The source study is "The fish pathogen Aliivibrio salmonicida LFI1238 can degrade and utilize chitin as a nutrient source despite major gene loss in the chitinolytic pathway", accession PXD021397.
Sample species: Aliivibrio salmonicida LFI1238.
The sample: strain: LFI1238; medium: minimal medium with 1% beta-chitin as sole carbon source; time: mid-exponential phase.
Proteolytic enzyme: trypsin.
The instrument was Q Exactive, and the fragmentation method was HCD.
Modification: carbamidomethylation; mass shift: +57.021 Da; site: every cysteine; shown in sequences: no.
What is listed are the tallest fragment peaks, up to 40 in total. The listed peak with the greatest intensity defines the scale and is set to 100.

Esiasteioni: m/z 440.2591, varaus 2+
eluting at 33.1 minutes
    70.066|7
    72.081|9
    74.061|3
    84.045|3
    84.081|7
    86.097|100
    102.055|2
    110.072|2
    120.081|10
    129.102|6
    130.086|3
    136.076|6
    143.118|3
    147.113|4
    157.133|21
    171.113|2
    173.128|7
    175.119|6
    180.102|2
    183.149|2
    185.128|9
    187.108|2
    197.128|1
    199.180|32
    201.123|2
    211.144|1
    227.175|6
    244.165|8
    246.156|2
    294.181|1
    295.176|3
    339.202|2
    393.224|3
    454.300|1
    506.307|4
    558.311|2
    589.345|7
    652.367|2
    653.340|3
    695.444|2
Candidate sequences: {"LIM[Oxidation]IFAR": "99%"}
Calculated mass: 878.5048 Da
Intensity explained: 58%
Bonds covered: 5 of 6
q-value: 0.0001
Organism: Aliivibrio salmonicida
Order not shown by the fragments: none
Assignments: 86.097 -> imm L/I | 120.081 -> imm F | 175.119 -> y1 | 199.180 -> a2 | 227.175 -> b2 | 246.156 -> y2 | 393.224 -> y3 | 506.307 -> y4 | 589.345 -> y5-CH4SO | 653.340 -> y5